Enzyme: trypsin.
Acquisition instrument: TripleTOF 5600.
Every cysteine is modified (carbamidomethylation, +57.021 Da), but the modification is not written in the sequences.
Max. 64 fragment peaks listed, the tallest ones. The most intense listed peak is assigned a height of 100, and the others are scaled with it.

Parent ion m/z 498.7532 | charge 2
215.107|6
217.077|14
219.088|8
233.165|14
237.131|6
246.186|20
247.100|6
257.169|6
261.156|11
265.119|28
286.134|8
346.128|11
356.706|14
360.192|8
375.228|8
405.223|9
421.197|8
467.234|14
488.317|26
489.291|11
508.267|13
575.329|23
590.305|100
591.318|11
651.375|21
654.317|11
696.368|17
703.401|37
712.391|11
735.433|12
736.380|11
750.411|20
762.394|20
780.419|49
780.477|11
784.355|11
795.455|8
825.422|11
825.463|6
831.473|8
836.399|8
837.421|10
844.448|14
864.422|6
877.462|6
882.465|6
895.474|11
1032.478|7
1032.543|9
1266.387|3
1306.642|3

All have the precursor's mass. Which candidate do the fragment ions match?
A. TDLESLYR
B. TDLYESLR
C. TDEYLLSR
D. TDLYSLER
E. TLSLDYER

C, i.e. TDEYLLSR. In terms of matched b and y ions, the counts are 1 for A, 2 for B, 5 for C, 1 for D and 1 for E.

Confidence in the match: 0.95
Explained peaks: y6 at 780.419 | y4 at 488.317 | y5 at 651.375 | y6-H2O at 762.394 | b2 at 217.077 | b3 at 346.128 | y3 at 375.228